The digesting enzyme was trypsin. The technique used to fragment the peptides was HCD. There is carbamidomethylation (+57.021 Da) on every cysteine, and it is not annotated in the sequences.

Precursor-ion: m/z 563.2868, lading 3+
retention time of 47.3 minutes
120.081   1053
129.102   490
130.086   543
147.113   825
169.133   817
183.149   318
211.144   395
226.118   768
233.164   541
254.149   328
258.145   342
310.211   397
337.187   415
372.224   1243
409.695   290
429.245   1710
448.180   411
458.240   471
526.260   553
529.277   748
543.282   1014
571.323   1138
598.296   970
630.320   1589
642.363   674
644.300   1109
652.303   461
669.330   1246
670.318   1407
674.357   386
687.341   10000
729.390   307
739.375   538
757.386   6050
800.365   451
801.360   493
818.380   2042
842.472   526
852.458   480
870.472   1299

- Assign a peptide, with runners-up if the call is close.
    LPVGGFADLMGSNGPQK [99%]

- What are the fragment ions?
  - y7, 687.341
- b8, 757.386
- y8, 818.380
- y4, 429.245
- y6, 630.320
- y7-NH3, 670.318
- b9, 870.472
- y7-H2O, 669.330
- y3, 372.224
- b6, 571.323
- immonium F, 120.081
- y5, 543.282
- y1, 147.113
- PQ internal, 226.118
- PVGGFA internal, 529.277
- b7, 642.363
- y5-NH3, 526.260
- y1-NH3, 130.086
- b8-H2O, 739.375
- a9, 842.472
- y8-NH3, 801.360
- y1-H2O, 129.102
- b9-H2O, 852.458
- PVGGF internal, 458.240
- y13-H2O²⁺, 652.303
- y8-H2O, 800.365
- b3, 310.211
- b2, 211.144
- y2-NH3, 258.145
- PVG internal, 254.149
- a2, 183.149
- a8, 729.390
- y8²⁺, 409.695

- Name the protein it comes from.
  E3 ubiquitin-protein ligase Itchy homolog (ITCH, Q96J02), residues 837 to 853.

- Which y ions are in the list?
  y1, y3, y4, y5, y6, y7 and y8.

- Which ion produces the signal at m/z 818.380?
  m/z 818.380 is identified as y8, representing the last 8 residues (MGSNGPQK), charge 1+.